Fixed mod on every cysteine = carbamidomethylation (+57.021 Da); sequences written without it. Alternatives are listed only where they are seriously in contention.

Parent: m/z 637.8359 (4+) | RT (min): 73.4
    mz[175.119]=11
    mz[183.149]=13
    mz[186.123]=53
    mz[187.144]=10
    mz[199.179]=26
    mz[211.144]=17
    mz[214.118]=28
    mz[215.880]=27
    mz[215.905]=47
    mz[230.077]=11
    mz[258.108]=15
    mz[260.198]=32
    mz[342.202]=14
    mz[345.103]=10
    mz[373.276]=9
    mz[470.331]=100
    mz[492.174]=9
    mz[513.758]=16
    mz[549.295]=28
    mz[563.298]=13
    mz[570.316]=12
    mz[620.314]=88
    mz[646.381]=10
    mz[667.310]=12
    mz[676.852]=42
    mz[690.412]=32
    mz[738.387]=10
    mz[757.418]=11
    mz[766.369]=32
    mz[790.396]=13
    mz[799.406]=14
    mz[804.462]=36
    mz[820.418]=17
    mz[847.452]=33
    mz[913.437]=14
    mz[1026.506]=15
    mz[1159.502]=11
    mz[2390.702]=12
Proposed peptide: NVIYRHENVNLTSGFNGYPLLK
Estimated probability: 99%
Not ruled out: none
PTMs: none; Elemental formula: C116H178N32O33; Calculated mass: 2547.3234 Da; Mass error: -3.5 ppm; Cleavages seen: 11 of 21; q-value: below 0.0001; Protein match: Polyphosphate polymerase domain-containing protein (IGS65_008905, A0AAX1K205); Precursor neutral mass: 2547.314 Da; Stretches of unproven order: N1-V2, I3-N8, T12-G14, G17-Y18, L21-K22
Ions assigned:
ion	m/z
int. PL-CO	183.149
a_2	186.123
y_3++	187.144
int. PL	211.144
b_2	214.118
y_2	260.198
y_3	373.276
y_4	470.331
b_8++	513.758
b_9++	563.298
int. IYRH	570.316
b_10++	620.314
b_11++	676.852
y_6	690.412
b_14-H2O++	790.396
b_14++	799.406
y_7	804.462
b_8	1026.506

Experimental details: The origin of the sample is Streptococcus mutans serotype C. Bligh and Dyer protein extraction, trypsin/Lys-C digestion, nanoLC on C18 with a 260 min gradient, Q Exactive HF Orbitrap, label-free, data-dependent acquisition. The protein sample was treated with trypsin for digestion. Instrument used: Q Exactive HF.